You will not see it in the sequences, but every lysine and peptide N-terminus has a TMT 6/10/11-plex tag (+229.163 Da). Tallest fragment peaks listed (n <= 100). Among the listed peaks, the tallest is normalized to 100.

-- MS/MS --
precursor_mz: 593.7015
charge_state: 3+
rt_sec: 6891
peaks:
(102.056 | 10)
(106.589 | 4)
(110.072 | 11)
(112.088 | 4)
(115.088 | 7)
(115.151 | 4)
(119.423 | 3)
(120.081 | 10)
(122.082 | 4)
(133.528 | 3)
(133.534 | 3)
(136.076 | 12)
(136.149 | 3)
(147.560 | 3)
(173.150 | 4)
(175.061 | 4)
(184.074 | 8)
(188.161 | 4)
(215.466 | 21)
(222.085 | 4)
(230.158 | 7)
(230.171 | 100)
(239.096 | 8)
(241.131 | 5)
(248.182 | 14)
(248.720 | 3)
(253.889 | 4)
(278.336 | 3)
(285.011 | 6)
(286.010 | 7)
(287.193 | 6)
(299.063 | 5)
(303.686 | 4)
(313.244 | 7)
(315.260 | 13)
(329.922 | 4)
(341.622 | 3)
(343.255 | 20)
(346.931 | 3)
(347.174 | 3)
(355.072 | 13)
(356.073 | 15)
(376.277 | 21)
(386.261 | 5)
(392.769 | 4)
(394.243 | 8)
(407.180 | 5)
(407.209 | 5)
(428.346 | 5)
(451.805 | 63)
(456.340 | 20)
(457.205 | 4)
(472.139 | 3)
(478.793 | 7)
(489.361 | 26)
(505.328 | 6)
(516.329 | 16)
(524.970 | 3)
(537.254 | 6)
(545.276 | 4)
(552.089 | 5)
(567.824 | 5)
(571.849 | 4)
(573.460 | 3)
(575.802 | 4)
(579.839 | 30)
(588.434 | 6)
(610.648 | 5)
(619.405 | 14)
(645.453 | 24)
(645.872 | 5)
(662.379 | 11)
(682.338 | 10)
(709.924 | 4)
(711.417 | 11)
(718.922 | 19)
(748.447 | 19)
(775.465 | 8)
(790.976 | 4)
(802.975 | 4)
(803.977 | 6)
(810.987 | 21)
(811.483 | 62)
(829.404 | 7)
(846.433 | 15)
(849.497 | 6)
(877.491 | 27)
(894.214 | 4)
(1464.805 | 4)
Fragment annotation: y1+ +K at 376.277, y2+ +L at 489.361, y3+ +V at 588.434, y4+ +G at 645.453, y6++ +TR at 451.805, y7++ +E at 516.329, y9++ +YE at 662.379, y10++ +I at 718.922, b1+ +L at 343.255, b2+ +I at 456.340, b3+ +Y at 619.405, b4+ +E at 748.447, b5+ +E at 877.491, b7++ +TR at 567.824, b9++ +GV at 645.872, y5-NH3++ at 392.769, y10-H2O++ at 709.924, a1+ at 315.260, a2+ at 428.346, a5+ at 849.497, imm. E at 102.056, imm. R-NH3 at 112.088, imm. Y at 136.076, tag ion at 230.171
Best candidate: LIYEETRGVLK (prob. 99%)
Chemical formula: C76[13C]8H141N17[15N]2O22 | Calculated mass: 1778.0708 Da | Error: +6.7 ppm | Protein's organism: Homo sapiens | Observed mass: 1778.083 Da | Specificity: one end was not made by the enzyme | Residues whose order the peaks leave open: T6-R7

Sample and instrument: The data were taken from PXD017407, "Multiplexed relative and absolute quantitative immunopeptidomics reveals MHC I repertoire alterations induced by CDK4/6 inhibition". Origin (species): Homo sapiens. MHC class I peptides immunoprecipitated with heavy-labelled hipMHC standards added, size-exclusion filtered, TMT 6-plex labelled, SP3 cleanup; C18 trap and analytical capillary column, Q Exactive HF-X. Experimental condition: strain: SK-MEL-28; material: cultured cells; extract: MHC class I immunoprecipitated peptides. The proteins were cleaved with trypsin. Note that fragmentation was by HCD.